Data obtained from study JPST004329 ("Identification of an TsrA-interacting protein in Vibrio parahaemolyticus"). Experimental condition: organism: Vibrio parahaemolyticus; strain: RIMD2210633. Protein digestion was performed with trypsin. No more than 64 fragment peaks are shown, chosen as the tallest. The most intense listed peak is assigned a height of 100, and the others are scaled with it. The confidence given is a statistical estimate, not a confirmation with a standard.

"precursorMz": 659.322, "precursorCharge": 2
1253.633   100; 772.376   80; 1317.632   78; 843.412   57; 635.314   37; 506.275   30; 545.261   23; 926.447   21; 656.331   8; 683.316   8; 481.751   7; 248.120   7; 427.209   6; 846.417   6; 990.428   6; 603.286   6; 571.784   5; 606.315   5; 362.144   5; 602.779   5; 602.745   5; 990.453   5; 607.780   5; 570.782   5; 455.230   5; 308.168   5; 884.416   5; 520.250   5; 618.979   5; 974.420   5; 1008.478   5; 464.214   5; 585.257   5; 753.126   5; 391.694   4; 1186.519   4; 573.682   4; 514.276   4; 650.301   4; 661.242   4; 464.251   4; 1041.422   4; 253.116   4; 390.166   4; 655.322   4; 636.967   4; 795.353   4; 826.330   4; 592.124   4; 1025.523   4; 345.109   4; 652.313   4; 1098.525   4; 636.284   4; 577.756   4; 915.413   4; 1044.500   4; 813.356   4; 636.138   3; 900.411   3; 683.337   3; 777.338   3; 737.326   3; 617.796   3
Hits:
* LDVM[+15.9949]AHEPYAR (confidence 0.99)
Modifications: oxidation on M4
Annotated peaks: 772.38 (y6); 1317.63 (precursor); 843.41 (y7); 635.31 (y5); 506.28 (y4); 545.26 (y9^2); 926.45 (y8-CH4SO); 683.32 (b6); 603.29 (y10^2 isotope); 602.78 (y10^2); 990.45 (y8); 1008.48 (b9-CH4SO); 1186.52 (y10-H2O); 650.30 (precursor-H2O^2); 390.17 (internal EPY); 655.32 (a6); 1025.52 (y9-CH4SO)